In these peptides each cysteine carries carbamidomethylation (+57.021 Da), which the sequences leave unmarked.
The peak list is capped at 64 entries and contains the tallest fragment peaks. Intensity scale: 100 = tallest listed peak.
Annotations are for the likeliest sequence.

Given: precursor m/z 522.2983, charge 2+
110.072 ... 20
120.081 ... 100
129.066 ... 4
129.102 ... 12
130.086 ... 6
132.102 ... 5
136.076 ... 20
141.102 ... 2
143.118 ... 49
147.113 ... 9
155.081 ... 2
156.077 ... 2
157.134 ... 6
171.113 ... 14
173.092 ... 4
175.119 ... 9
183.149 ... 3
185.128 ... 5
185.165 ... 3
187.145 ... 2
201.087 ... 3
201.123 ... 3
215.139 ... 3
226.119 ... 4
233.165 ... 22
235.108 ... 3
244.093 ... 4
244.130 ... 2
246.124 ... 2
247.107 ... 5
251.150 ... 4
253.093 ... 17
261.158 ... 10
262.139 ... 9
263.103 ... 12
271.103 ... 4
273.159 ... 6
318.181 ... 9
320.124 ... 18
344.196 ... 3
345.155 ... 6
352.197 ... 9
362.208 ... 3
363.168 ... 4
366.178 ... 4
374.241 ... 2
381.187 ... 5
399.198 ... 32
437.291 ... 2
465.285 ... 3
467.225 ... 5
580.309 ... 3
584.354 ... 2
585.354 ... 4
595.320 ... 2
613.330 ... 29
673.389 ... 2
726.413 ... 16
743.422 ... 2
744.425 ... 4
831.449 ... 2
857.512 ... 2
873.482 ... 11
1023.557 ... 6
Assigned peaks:
- 147.113: y1 +K
- 262.139: y2 +D
- 399.198: y3 +H
- 613.330: y5 +TL
- 726.413: y6 +I
- 873.482: y7 +F
- 171.113: b2 +GL
- 318.181: b3 +F
- 129.102: y1-H2O
- 130.086: y1-NH3
- 244.130: y2-H2O
- 381.187: y3-H2O
- 595.320: y5-H2O
- 143.118: a2
- 187.145: internal-IT-CO
- 215.139: internal-IT
- 233.165: internal-LF-CO
- 251.150: internal-LH
- 253.093: internal-HD
- 261.158: internal-LF
- 344.196: internal-FIT-H2O
- 352.197: internal-TLH
- 362.208: internal-FIT
- 366.178: internal-LHD
- 374.241: internal-LFI
- 465.285: internal-ITLH
- 467.225: internal-TLHD
- 110.072: immonium H
- 120.081: immonium F
Peptide: GLFITLHDK, probability 50% / GLFITIHDK, probability 50%
Precursor neutral mass: 1042.582 Da

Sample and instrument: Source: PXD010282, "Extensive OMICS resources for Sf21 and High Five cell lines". Species listed for the study: Spodoptera frugiperda and Trichoplusia ni. Protease for the digest: trypsin. The software merged each recognised isotope cluster into one peak at charge 1.